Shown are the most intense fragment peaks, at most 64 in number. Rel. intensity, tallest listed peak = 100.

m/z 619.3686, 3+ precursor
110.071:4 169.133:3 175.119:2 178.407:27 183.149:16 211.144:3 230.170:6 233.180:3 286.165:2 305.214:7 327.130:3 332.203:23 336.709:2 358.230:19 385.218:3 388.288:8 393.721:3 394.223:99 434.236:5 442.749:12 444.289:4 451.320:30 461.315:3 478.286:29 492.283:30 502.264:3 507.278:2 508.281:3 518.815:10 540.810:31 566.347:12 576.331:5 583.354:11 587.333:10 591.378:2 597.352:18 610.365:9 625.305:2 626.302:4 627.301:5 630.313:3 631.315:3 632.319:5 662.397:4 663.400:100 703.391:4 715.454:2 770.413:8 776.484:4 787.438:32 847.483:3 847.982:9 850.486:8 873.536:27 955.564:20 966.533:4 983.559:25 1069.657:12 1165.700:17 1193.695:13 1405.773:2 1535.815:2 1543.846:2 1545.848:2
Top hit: [TMTpro]-RPNDPVPIPDK[TMTpro]
Match confidence: high, 99%
Modified residues: a TMTpro tag on the N-terminus and a TMTpro tag on K11
Matched intensity: 72%
Cleavages seen: 9 of 10
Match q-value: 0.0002
Order taken from the database: P2-N3
Ion assignments: 183.149 (internal PI-CO); 211.144 (internal PI); 305.214 (cleaved tag); 327.130 (internal PND); 332.203 (y3 2+); 336.709 (b3 2+); 385.218 (b4-H2O 2+); 394.223 (b4 2+); 434.236 (b5-NH3 2+); 442.749 (b5 2+); 451.320 (y1); 461.315 (b1); 492.283 (b6 2+); 540.810 (b7 2+); 566.347 (y2); 597.352 (b8 2+); 663.400 (y3); 703.391 (b10 2+); 770.413 (b4-NH3); 776.484 (y4); 787.438 (b4); 873.536 (y5); 955.564 (a6); 966.533 (b6-NH3); 983.559 (b6); 1069.657 (y7); 1165.700 (a8); 1193.695 (b8); 1405.773 (b10)

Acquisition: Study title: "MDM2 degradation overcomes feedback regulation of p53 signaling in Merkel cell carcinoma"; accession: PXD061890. Sampled organism(s): Homo sapiens. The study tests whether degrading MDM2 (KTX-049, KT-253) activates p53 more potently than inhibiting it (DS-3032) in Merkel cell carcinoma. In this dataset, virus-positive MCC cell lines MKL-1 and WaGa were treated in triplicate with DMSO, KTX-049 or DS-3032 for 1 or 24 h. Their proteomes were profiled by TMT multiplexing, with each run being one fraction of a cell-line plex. Proteins were digested with trypsin. Precursors were fragmented using HCD; instrument: Orbitrap Fusion Lumos.